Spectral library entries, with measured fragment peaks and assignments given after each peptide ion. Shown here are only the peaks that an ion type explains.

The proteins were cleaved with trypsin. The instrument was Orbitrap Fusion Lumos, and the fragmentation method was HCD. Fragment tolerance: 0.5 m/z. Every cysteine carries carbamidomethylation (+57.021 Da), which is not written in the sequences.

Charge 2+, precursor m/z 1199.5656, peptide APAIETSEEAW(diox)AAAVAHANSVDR
'169.07' '17' b2, '175.14' '30' y1
'240.16' '31' b3, '325.25' '32' a4
'353.28' '19' b4, '458.28' '21' y4-H2O
'482.37' '24' b5, '590.24' '30' y5
'661.35' '48' y6, '781.56' '26' b8-H2O or y7-NH3
'798.45' '60' y7, '869.50' '100' y8
'870.40' '26' y8 M+1, '910.32' '17' b9-H2O
'928.45' '22' b9, '929.48' '15' b9 M+1
'959.06' '30' y18++, '968.57' '57' y9
'969.46' '21' y9 M+1, '1023.79' '25' y19++
'1039.61' '56' y10, '1040.66' '17' y10 M+1
'1080.16' '42' y20++, '1110.61' '65' y11
'1111.56' '21' y11 M+1, '1164.29' '43' y22++
'1181.66' '71' y12, '1182.61' '29' y12 M+1
'1191.05' '71' precursor-H2O++, '1217.59' '22' b11
'1382.73' '38' y13-NH3, '1383.81' '20' y13-NH3 M+1
'1399.69' '50' y13, '1400.70' '16' y13 M+1
'1470.77' '59' y14, '1471.68' '32' y14 M+1
'1599.78' '48' y15, '1600.82' '28' b16
'1728.89' '36' y16, '1729.96' '19' y16 M+1
'1815.89' '60' y17, '1816.99' '18' y17 M+1
'1916.95' '43' y18, '1917.89' '52' y18 M+1
Conf.: good, 90%